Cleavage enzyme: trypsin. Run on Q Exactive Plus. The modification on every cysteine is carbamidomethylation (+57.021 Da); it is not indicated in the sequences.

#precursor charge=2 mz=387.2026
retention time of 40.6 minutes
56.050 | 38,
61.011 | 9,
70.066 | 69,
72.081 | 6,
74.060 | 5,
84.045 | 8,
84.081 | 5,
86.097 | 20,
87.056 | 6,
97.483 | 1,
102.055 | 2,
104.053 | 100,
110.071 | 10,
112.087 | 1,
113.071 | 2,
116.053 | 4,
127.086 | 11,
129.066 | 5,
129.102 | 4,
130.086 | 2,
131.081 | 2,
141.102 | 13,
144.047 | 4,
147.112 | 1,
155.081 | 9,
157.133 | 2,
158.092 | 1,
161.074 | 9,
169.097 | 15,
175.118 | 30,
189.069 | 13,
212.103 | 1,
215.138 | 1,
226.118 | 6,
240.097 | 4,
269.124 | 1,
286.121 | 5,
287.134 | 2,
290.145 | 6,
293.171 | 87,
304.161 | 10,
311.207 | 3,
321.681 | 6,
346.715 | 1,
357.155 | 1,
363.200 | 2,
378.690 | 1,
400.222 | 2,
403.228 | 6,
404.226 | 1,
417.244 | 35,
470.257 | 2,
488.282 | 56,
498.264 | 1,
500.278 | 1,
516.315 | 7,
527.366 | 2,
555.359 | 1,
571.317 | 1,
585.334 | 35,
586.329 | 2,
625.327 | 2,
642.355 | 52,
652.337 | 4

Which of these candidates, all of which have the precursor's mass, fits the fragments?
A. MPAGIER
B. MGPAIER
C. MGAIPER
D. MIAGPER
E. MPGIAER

Chosen: B (MGPAIER). Compare the matched b and y ions: 6 for A, 11 for B, 7 for C, 4 for D and 6 for E.

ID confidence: fairly high, 95%
Peaks accounted for: Imm-P = 70.066; Imm-E-H2O = 84.045; Imm-L/I = 86.097; Imm-E = 102.055; Imm-M = 104.053; Imm-R-NH3 = 112.087; internal-GP-CO = 127.086; internal-PA-CO = 141.102; internal-GP = 155.081; y1-NH3 = 158.092; a2 = 161.074; internal-PA = 169.097; y1 = 175.118; b2 = 189.069; internal-GPA = 226.118; b3 = 286.121; y2-NH3 = 287.134; y5++ = 293.171; y2 = 304.161; y6++ = 321.681; b4 = 357.155; p-NH3++ = 378.690; y3-NH3 = 400.222; y3 = 417.244; y4 = 488.282; y5 = 585.334; y6-NH3 = 625.327; y6 = 642.355